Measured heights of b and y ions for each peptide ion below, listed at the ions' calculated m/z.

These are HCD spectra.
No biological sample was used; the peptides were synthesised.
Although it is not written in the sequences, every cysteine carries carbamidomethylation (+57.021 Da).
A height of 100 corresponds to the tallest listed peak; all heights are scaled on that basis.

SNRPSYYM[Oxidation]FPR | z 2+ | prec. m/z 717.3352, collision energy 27
175.119, 17 "y1+"
202.082, 9 "b2+"
272.172, 23 "y2+"
358.183, 100 "b3+"
419.240, 8 "y3+"
508.219, 5 "b8++"
538.747, 12 "y8++"
616.798, 6 "y9++"
673.819, 6 "y10++"
705.331, 5 "b6+"
729.339, 9 "y5+"
868.395, 10 "b7+"
1015.430, 17 "b8+"
1076.487, 95 "y8+"
1162.499, 25 "b9+"

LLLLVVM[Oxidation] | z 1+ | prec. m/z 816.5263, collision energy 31
166.053, 26 "y1+"
227.175, 64 "b2+"
265.122, 58 "y2+"
340.259, 100 "b3+"
364.190, 18 "y3+"
453.344, 45 "b4+"
552.412, 25 "b5+"

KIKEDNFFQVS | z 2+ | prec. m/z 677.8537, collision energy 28
106.050, 12 "y1+"
205.118, 45 "y2+"
242.186, 14 "b2+"
333.177, 20 "y3+"
370.281, 10 "b3+"
438.235, 15 "b7++"
480.245, 6 "y4+"
499.324, 7 "b4+"
511.769, 25 "b8++"
575.798, 100 "b9++"
614.351, 17 "b5+"
625.332, 45 "b10++"
728.394, 9 "b6+"
875.462, 45 "b7+"
1022.531, 75 "b8+"
1113.521, 10 "y9+"
1150.589, 63 "b9+"

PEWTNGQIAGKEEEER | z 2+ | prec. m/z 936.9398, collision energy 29
175.119, 25 "y1+"
227.103, 62 "b2+"
304.162, 31 "y2+"
413.182, 38 "b3+"
433.204, 12 "y3+"
514.230, 19 "b4+"
562.247, 25 "y4+"
628.273, 6 "b5+"
680.329, 6 "y12++"
691.289, 25 "y5+"
730.852, 12 "y13++"
813.353, 19 "b7+"
819.384, 12 "y6+"
823.892, 81 "y14++"
876.406, 62 "y7+"
888.413, 12 "y15++"
926.437, 12 "b8+"
947.443, 100 "y8+"
997.474, 6 "b9+"
1060.527, 50 "y9+"
1188.585, 19 "y10+"
1245.607, 56 "y11+"
1359.650, 44 "y12+"
1460.698, 44 "y13+"
1646.777, 12 "y14+"

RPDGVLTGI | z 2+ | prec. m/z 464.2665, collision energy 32
132.102, 62 "y1+"
189.123, 98 "y2+"
254.161, 12 "b2+"
263.143, 1 "b5++"
290.171, 25 "y3+"
319.685, 2 "b6++"
369.188, 37 "b3+"
370.208, 9 "b7++"
398.719, 2 "b8++"
403.255, 1 "y4+"
426.210, 18 "b4+"
525.278, 100 "b5+"
638.362, 96 "b6+"
739.410, 47 "b7+"
796.431, 58 "b8+"

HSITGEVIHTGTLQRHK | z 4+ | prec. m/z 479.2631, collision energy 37
147.113, 16 "y1+"
225.098, 81 "b2+"
284.172, 16 "y2+"
284.669, 2 "y4++"
338.182, 18 "b3+"
359.189, 10 "b10+++"
359.869, 10 "y9+++"
391.735, 3 "y6++"
420.246, 9 "y7++"
439.230, 11 "b4+"
440.273, 13 "y3+"
470.770, 29 "y8++"
492.260, 3 "b14+++"
496.251, 27 "b5+"
538.280, 8 "b10++"
539.299, 57 "y9++"
544.294, 3 "b15+++"
568.331, 27 "y4+"
595.841, 16 "y10++"
617.315, 4 "b12++"
625.294, 100 "b6+"
645.375, 3 "y11++"
681.415, 14 "y5+"
724.362, 49 "b7+"
738.408, 19 "y13++"
782.463, 11 "y6+"
788.931, 17 "y14++"
837.446, 14 "b8+"
839.485, 56 "y7+"
940.532, 72 "y8+"
1077.591, 29 "y9+"
1190.675, 4 "y10+"

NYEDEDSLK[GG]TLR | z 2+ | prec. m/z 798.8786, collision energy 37
175.119, 41 "y1+"
278.114, 33 "b2+"
288.203, 19 "y2+"
389.251, 52 "y3+"
407.156, 20 "b3+"
522.183, 2 "b4+"
631.389, 42 "y4+"
744.473, 27 "y5+"
831.505, 88 "y6+"
946.532, 64 "y7+"
1075.574, 52 "y8+"
1190.601, 100 "y9+"
1319.644, 78 "y10+"
1482.707, 2 "y11+"

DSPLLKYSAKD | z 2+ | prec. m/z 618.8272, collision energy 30
134.045, 1 "y1+"
203.066, 8 "b2+"
262.140, 10 "y2+"
300.119, 6 "b3+"
333.177, 3 "y3+"
413.203, 12 "b4+"
420.209, 4 "y4+"
469.271, 1 "y8++"
517.798, 100 "y9++"
526.287, 7 "b5+"
552.308, 3 "b10++"
561.314, 23 "y10++"
583.272, 10 "y5+"
711.367, 15 "y6+"
817.445, 2 "b7+"
824.451, 20 "y7+"
904.477, 2 "b8+"
937.535, 8 "y8+"
975.515, 4 "b9+"
1034.588, 11 "y9+"

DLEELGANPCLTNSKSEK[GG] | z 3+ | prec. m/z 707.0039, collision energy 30
229.118, 48 "b2+"
261.156, 20 "y1+"
358.161, 28 "b3+"
390.198, 6 "y2+"
477.230, 9 "y3+"
487.203, 25 "b4+"
600.288, 7 "b5+"
605.325, 9 "y4+"
639.311, 100 "y10++"
692.357, 9 "y5+"
696.333, 17 "y11++"
760.362, 19 "y13++"
806.400, 18 "y6+"
816.904, 14 "y14++"
907.448, 45 "y7+"
1020.532, 25 "y8+"
1180.563, 9 "y9+"
1277.615, 47 "y10+"
1391.658, 7 "y11+"

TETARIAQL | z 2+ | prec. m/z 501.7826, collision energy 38
132.102, 13 "y1+"
231.098, 31 "b2+"
260.160, 2 "y2+"
280.145, 2 "b5++"
332.145, 2 "b3+"
559.283, 18 "b5+"
600.383, 6 "y5+"
671.420, 18 "y6+"
743.405, 15 "b7+"
772.468, 100 "y7+"
871.463, 10 "b8+"
901.510, 9 "y8+"